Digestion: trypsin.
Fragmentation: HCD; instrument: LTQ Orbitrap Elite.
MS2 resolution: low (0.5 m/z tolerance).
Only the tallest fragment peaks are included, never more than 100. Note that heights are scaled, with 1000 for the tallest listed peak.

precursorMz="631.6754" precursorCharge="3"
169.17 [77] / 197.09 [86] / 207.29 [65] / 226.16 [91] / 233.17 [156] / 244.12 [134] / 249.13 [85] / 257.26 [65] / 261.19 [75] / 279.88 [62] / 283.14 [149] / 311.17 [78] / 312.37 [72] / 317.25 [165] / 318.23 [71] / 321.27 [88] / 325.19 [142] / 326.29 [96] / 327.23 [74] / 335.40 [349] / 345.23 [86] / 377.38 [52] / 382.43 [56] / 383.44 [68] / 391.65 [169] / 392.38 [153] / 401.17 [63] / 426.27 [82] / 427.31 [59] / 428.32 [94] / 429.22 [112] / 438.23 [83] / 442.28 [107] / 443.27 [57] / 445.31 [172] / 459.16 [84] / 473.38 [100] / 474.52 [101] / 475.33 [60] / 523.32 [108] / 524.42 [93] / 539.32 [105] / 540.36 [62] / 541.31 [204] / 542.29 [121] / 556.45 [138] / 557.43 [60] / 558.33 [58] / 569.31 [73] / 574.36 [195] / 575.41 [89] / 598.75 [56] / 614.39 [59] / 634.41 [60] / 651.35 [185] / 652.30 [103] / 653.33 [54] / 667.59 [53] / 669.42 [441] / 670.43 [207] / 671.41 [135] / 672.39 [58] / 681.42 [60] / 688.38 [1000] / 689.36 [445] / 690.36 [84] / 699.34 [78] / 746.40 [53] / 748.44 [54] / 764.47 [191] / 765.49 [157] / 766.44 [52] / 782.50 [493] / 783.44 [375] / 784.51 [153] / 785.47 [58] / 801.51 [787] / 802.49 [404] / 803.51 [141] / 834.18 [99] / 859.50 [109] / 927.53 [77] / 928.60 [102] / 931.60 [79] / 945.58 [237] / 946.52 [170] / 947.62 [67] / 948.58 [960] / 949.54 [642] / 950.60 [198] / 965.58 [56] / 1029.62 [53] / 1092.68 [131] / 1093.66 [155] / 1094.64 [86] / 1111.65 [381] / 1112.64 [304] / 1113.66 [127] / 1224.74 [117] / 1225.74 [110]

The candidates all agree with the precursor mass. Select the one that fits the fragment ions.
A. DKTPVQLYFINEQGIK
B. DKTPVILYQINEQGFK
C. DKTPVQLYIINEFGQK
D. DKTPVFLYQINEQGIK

A
In terms of matched b and y ions, the counts are 22 for A, 5 for B, 15 for C and 11 for D.

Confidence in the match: 99%
Explained peaks:
ion	m/z
b(2)-H2O	226.16
b(2)	244.12
y(3)	317.25
b(6)^2	335.40
b(3)	345.23
y(4)-NH3	428.32
b(4)	442.28
y(4)	445.31
b(8)^2	473.38
b(5)-H2O	523.32
b(5)	541.31
y(9)^2	556.45
y(5)	574.36
y(5)+i	575.41
b(6)-H2O or b(11)-H2O^2	651.35
b(6)	669.42
y(6)	688.38
y(6)+i	689.36
b(7)-H2O	764.47
b(7)	782.50
y(7)	801.51
y(7)+i	802.49
b(8)-H2O	927.53
b(8)	945.58
b(8)+i	946.52
y(8)	948.58
y(8)+i	949.54
b(9)	1092.68
y(9)-H2O	1093.66
y(9)-H2O+i	1094.64
y(9)	1111.65
y(9)+i	1112.64
y(10)	1224.74
y(10)+i	1225.74